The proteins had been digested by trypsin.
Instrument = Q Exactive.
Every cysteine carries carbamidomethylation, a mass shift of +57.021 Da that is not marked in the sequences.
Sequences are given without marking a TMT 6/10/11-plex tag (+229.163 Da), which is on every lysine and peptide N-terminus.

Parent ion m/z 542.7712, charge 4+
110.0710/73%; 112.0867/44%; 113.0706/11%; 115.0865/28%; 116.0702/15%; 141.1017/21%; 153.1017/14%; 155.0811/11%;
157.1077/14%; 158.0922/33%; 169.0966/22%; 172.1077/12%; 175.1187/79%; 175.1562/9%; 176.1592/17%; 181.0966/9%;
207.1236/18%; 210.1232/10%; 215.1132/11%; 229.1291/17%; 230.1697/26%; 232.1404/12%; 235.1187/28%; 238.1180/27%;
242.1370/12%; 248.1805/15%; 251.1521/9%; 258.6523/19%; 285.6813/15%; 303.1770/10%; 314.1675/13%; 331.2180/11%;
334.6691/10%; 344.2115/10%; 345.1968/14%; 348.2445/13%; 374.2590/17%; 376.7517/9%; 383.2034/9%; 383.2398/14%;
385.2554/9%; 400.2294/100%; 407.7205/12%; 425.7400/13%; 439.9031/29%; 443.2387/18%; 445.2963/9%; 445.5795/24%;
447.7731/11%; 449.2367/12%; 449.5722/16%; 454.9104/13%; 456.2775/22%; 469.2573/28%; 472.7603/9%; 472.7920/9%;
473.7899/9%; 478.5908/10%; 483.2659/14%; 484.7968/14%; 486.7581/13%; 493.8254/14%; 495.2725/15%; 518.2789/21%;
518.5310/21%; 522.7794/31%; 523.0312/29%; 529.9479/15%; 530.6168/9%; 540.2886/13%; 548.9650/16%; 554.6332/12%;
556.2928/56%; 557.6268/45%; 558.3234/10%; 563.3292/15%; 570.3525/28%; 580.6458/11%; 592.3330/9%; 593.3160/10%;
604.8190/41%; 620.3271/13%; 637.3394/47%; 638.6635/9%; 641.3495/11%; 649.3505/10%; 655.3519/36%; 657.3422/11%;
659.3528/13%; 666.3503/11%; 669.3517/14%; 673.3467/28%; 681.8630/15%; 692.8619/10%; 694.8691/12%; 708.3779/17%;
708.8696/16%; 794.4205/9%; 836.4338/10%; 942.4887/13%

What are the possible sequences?
DRGQAGASRPHAPGT(ph)PAGR
Est. probability: 99%

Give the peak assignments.
400.23 is y4, 175.12 is y1, 110.07 is Imm-H, 556.29 is b9-NH3 2+, 637.34 is y7-H3PO4, 112.09 is Imm-R-NH3, 604.82 is b10-NH3 2+, 158.09 is y1-NH3, 235.12 is internal PH, 673.35 is b11-NH3 2+, 230.17 is intact tag, 169.10 is internal AP, 518.28 is p-H3PO4 4+, 141.10 is internal AP-CO, 518.53 is p-H3PO4 4+ isotope, 443.24 is b7 2+, 207.12 is internal PH-CO, 708.38 is y8-H3PO4, 708.87 is b12-NH3 2+, 529.95 is b14 3+, 681.86 is b11 2+, 483.27 is y5-H3PO4, 345.20 is b1, 669.35 is b4-NH3, 157.11 is y1-H2O, 486.76 is b8 2+, 942.49 is y10-H3PO4, 540.29 is y6-H3PO4, 454.91 is b11 3+, 407.72 is b6 2+, 242.14 is y5-H3PO4 2+, 232.14 is y2, 657.34 is y14-H3PO4 2+, 215.11 is y2-NH3, 155.08 is internal PG, 692.86 is y15-H3PO4 2+, 303.18 is y3, 478.59 is b12 3+, 593.32 is y12-H3PO4 2+, 558.32 is b3, 383.20 is y4-NH3, 794.42 is b14 2+, 251.15 is b2 2+

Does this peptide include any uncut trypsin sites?
The sequence shows 1: after R2.